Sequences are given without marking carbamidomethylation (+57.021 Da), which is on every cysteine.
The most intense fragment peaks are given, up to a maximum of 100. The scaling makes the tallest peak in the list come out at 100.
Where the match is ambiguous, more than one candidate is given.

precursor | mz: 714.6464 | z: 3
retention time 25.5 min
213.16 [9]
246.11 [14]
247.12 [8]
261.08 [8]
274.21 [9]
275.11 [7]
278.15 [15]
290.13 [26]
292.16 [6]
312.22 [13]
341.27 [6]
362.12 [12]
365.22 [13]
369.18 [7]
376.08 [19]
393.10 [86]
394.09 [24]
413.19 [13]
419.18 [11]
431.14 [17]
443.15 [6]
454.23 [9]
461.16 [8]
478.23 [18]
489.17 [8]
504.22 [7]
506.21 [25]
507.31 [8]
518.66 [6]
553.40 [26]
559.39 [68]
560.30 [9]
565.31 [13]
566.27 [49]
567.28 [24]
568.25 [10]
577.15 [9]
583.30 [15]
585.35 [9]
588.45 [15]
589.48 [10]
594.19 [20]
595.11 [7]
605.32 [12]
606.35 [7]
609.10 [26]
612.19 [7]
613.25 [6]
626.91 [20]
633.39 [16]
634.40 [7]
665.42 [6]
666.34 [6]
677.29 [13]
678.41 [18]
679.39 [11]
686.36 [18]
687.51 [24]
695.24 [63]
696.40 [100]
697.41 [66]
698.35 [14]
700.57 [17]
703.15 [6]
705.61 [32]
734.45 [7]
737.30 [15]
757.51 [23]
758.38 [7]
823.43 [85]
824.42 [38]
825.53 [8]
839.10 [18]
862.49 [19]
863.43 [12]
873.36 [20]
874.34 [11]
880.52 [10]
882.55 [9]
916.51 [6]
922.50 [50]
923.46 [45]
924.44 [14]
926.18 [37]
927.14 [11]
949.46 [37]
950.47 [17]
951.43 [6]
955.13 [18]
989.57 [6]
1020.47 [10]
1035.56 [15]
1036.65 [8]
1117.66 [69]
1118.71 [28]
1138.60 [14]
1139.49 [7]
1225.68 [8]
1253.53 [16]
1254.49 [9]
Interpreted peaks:
mz,ion
926.18,y15²⁺
949.46,y8
553.40,y9²⁺
757.51,y12²⁺
873.36,b7-NH3 or y14-H2O²⁺
626.91,y10²⁺
839.10,y13²⁺
700.57,y11²⁺
950.47,y8 13C
737.30,y6
365.22,y3
312.22,y5²⁺
605.32,y5-H2O
362.12,b3-NH3
880.52,b14-H2O²⁺
274.21,b2-H2O
882.55,y14²⁺
612.19,b5-NH3
292.16,b2
989.57,b16-H2O²⁺
What it could be:
1. QYSSYNFFRPDNEEAM[Oxidation]K: 99%
Calculated monoisotopic mass: 2140.9160 Da
Precursor error: +0.6 ppm
Bond coverage: 11 of 16
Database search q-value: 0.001
Protein's organism: Homo sapiens
Precursor neutral mass: 2140.917 Da
Stretches of unproven order: Q1-Y2, P10-D11, A15-K17

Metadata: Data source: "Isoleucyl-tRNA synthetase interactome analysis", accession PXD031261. Species sampled: Homo sapiens. The sample: strain: HEK293T; material: cells; extract: anti-Flag affinity purification eluate, in-gel tryptic digest. Proteolysis was carried out with trypsin. Instrument used: Orbitrap Fusion Lumos. Fragmentation used: CID. Fragment masses are of low resolution, good to about 0.5 m/z.